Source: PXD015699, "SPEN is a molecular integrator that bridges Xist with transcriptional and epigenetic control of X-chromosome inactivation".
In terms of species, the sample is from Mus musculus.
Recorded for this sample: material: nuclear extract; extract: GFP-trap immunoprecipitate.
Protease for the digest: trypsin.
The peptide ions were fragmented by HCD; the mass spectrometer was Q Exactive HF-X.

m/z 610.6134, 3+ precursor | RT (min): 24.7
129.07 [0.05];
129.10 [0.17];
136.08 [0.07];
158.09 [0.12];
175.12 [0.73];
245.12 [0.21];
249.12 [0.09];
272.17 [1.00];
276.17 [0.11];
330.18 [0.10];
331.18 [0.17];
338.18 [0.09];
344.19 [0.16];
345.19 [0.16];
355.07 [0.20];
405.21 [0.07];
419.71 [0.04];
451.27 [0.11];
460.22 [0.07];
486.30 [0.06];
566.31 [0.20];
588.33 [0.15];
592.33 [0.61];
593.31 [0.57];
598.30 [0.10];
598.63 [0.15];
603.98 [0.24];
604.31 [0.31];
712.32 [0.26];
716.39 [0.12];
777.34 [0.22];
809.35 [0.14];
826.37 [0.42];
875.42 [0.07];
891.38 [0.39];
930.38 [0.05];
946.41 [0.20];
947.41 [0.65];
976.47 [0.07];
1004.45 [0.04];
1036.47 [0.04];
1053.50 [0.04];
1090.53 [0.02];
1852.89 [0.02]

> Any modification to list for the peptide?
No modifications to list.

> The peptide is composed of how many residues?
16 residues long.

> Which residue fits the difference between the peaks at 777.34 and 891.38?
That is a gap of 114.04, so it matches asparagine (N) (residue mass 114.04).

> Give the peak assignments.
y(1) 175.12; y(2) 276.17; y(3) 405.21; y(6) 712.32; y(7) 826.37; y(9) 1053.50; b(4) 460.22; b(7) 777.34; b(8) 891.38; b(9) 1004.45; y(1)-NH3 158.09; y(7)-NH3 809.35; y(9)-NH3 1036.47; a(9) 976.47; imm. Y 136.08

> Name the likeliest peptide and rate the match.
RSSESTENINSGYETR
Estimated probability: 99%

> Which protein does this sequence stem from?
Inactive histone-lysine N-methyltransferase 2E (Kmt2e, Q3UG20), residues 473 to 488.